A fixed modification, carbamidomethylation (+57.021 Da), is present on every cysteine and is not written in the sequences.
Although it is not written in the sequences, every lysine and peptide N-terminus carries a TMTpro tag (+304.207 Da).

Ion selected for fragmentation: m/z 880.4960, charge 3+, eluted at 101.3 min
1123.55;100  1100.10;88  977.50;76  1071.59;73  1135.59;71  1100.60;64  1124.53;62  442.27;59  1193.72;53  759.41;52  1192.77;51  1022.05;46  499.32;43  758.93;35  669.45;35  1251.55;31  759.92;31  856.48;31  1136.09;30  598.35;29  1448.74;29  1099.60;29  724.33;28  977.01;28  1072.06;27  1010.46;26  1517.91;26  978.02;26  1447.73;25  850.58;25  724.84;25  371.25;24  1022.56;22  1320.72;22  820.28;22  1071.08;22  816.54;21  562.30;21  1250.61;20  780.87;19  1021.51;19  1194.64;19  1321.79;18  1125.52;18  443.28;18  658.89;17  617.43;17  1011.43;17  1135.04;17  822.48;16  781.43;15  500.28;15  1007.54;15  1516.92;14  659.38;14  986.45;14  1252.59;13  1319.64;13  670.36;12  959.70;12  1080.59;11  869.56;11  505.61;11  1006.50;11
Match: FGDEGAELPVGAPLLTVAVGAPVR, strong
Modified residues: only the fixed ones | Chemical formula: C114[13C]7H196N28[15N]2O35 | Calculated monoisotopic mass: 2638.4655 Da | Explained intensity: 51% | Backbone bonds with an ion: 10 of 23 | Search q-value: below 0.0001 | Protein: Dihydrolipoamide acetyltransferase component of pyruvate dehydrogenase complex (KY5_4122, A0A291QBG0) | Measured neutral mass: 2638.466 Da
Peak labels:
* 1123.55 = b8
* 1100.10 = b20²⁺
* 1071.59 = b19²⁺
* 1135.59 = b21²⁺
* 1124.53 = b8 isotope
* 442.27 = y4
* 759.41 = y16²⁺
* 1192.77 = y12
* 1022.05 = b18²⁺
* 499.32 = y5
* 669.45 = y7
* 598.35 = y6
* 724.33 = b12²⁺
* 977.01 = b17-H2O²⁺
* 1010.46 = b7
* 1447.73 = b12
* 371.25 = y3
* 1320.72 = y14
* 1321.79 = y14 isotope
* 443.28 = y4 isotope
* 1011.43 = b7 isotope
* 500.28 = y5 isotope
* 1516.92 = y16
* 1319.64 = b10
* 670.36 = y7 isotope
* 869.56 = y9

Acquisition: Sample origin: Streptomyces formicae. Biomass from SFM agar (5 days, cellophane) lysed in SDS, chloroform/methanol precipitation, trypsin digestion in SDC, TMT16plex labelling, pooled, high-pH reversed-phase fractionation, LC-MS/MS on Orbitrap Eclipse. Sample conditions: material: whole-cell biomass; medium: SFM agar; time: 5 days growth. For digestion, trypsin was used. Spectra were recorded on Orbitrap Eclipse using CID fragmentation. Fragments were measured at unit resolution, so match them within 0.5 m/z.